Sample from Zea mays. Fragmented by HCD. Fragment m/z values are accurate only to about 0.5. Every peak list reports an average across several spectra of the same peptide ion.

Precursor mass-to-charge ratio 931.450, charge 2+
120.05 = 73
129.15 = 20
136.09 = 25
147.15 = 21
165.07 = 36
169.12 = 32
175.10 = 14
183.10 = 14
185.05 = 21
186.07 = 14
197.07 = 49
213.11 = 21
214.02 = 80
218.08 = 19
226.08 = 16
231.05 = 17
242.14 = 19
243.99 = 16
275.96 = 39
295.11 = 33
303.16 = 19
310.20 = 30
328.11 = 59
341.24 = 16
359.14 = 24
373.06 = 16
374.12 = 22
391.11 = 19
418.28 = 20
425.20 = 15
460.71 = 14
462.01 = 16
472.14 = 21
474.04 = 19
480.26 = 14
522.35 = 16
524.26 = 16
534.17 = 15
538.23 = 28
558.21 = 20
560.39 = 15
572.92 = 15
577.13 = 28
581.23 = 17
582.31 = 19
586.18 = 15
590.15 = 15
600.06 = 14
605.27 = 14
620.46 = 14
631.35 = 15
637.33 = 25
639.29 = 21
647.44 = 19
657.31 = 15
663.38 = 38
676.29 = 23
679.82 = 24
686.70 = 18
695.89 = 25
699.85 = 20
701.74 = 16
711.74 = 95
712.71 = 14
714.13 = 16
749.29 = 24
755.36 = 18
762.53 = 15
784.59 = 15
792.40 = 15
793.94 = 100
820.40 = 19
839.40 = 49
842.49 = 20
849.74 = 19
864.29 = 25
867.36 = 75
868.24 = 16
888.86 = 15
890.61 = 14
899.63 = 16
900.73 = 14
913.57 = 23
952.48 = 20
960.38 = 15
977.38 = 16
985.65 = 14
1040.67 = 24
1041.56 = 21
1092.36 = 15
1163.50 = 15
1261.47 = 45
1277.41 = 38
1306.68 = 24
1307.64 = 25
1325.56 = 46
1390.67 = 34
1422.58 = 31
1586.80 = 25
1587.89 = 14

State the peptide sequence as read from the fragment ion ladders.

The precursor's neutral mass is 1860.885 Da, given m/z 931.450 and charge 2+.

y ions, from the C-terminus, starting at water plus a proton (19.018):
y1 147.15: +128.13 = K/Q
y2 303.16: +156.01 = R
y3 418.28: +115.12 = D
y(n) 749.29: +331.01 = a gap, left open
y(n) 864.29: +115.00 = D
y(n) 977.38: +113.09 = L/I
y(n) 1092.36: +114.98 = D
y(n) 1163.50: +71.14 = A
y(n) 1277.41: +113.91 = N
y(n) 1390.67: +113.26 = L/I
y(n) 1586.80: +196.13 = possibly P + V
Gap between the last y ion and the whole peptide (MH+): 275.09 = possibly F + K/Q, or K/Q + M(+15.99)

The b series goes from the N-terminus, and its starting value is a proton (1.007):
b2 275.96: +274.95 = possibly F + K/Q, or K/Q + M(+15.99)
b3 373.06: +97.10 = P
b4 472.14: +99.08 = V

From these steps alone: [gap 274.95]PVLNADLD[gap 331.01]DR(K/Q). Read L as L or I.

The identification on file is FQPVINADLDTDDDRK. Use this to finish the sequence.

- FQ: calculated 275.127, observed 274.95
- TDD: calculated 331.102, observed 331.01
Whole peptide: calculated 1860.885 Da, measured 1860.885.

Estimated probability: 99%
Identified fragments: y1 = 147.15, y2 = 303.16, y3 = 418.28, y6 = 749.29, y7 = 864.29, y8 = 977.38, y9 = 1092.36, y10 = 1163.50, y10++ = 582.31, y11 = 1277.41, y11++ = 639.29, y12 = 1390.67, y12++ = 695.89, y14 = 1586.80, y14++ = 793.94, b2 = 275.96, b3 = 373.06, b4 = 472.14, y8-NH3 = 960.38, b8-H2O = 867.36, b8-H2O 13C = 868.24, y14 13C = 1587.89